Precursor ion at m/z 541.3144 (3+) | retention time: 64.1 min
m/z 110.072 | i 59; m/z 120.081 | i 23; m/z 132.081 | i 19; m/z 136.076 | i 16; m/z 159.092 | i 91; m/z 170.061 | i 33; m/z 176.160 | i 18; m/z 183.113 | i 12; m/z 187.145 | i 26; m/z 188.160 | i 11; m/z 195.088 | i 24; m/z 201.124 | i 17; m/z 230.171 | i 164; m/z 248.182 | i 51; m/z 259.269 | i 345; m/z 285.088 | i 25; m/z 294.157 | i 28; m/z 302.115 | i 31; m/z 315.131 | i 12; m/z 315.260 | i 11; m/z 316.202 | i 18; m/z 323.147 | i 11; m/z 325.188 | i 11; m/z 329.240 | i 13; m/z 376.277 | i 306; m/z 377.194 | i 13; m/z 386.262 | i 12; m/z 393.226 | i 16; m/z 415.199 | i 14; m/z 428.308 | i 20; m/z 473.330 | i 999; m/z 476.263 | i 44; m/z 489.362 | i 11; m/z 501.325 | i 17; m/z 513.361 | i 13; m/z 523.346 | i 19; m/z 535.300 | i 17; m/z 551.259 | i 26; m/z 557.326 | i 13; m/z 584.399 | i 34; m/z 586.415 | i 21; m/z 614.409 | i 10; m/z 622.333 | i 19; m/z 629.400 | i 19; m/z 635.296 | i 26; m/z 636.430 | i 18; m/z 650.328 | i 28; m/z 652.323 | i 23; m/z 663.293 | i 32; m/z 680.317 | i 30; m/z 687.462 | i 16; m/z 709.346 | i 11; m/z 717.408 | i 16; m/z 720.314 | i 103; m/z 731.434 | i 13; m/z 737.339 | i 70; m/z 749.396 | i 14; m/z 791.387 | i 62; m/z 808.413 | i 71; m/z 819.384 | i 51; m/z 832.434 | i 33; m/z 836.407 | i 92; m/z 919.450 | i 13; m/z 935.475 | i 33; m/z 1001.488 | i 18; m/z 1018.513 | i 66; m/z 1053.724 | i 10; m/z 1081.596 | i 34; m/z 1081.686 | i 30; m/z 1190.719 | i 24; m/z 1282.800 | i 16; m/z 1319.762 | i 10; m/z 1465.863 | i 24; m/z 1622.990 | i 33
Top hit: WDLQHGVVTIPK[TMT6plex]
Estimated confidence: 0.99
Alternatives: nothing close
Formula: C73[13C]4H121N18[15N]O19; Calculated mass: 1620.9191 Da; Precursor error: +1.4 ppm; Explained intensity: 65%; Backbone bonds with an ion: 9 of 11; Protein: Glyoxal reductase (yvgN, O32210); Location: 221-232; Observed mass: 1620.921 Da
Marked peaks: 110.072 -> immonium H, 159.092 -> immonium W, 183.113 -> internal VT-H2O, 195.088 -> internal HG, 201.124 -> internal VT, 230.171 -> whole tag, 294.157 -> internal HGV, 302.115 -> b2, 323.147 -> internal QHG, 376.277 -> y1, 393.226 -> internal HGVV, 415.199 -> b3, 473.330 -> y2, 586.415 -> y3, 652.323 -> a5, 663.293 -> b5-NH3, 680.317 -> b5, 687.462 -> y4, 709.346 -> a6, 720.314 -> b6-NH3, 737.339 -> b6, 808.413 -> a7, 819.384 -> b7-NH3, 836.407 -> b7, 935.475 -> b8, 1018.513 -> b9-H2O, 1190.719 -> y9-NH3

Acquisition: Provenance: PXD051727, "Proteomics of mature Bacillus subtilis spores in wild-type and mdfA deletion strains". The origin of the sample is Bacillus subtilis PY79. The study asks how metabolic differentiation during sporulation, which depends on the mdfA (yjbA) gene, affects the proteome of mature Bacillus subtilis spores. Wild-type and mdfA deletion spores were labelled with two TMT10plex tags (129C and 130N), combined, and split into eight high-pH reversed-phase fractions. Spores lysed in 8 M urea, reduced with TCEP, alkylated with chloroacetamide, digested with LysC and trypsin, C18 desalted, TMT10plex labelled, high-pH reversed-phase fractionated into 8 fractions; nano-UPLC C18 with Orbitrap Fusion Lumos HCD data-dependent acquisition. Sample details: strain: PY79; material: mature spores; extract: high pH reversed-phase peptide fraction; fraction: 5. Protease used: trypsin.